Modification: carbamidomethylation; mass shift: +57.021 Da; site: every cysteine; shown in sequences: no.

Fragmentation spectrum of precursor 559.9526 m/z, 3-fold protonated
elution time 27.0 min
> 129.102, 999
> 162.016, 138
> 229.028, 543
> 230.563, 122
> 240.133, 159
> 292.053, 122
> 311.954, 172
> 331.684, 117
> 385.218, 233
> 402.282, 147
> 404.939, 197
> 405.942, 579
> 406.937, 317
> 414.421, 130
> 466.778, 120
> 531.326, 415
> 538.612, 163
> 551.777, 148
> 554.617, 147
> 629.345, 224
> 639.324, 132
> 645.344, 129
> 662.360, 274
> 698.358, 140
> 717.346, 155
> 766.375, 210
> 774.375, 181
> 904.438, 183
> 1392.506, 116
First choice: KQQM(+15.99)LENQMEVRK
Posterior probability: 99%
Mods: oxidation on M4 | Calculated monoisotopic mass: 1676.8338 Da | Mass error: +1.3 ppm | Bonds covered: 7 of 12 | Protein: Spectrin beta chain, non-erythrocytic 1 (SPTBN1, Q01082) | Taxon: Homo sapiens | Order not fixed by the main ion series: K1-Q3, M4-L5, N7-Q8, V11-R12
Peak annotations:
| m/z | ion |
|---|---|
| 129.10 | y1-H2O+ |
| 531.33 | y4+ |
| 662.36 | y5+ |
| 385.22 | b3+ |
| 766.38 | b12++ |
| 774.38 | b6+ |
| 240.13 | b2-NH3+ |
| 402.28 | y3+ |
| 645.34 | b5+ |
| 331.68 | y5++ |

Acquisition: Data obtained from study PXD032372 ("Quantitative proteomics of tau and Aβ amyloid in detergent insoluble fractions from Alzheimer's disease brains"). Material from Homo sapiens was analysed. Cleaved with Lys-N. Acquisition details: instrument Orbitrap Eclipse, fragmentation HCD.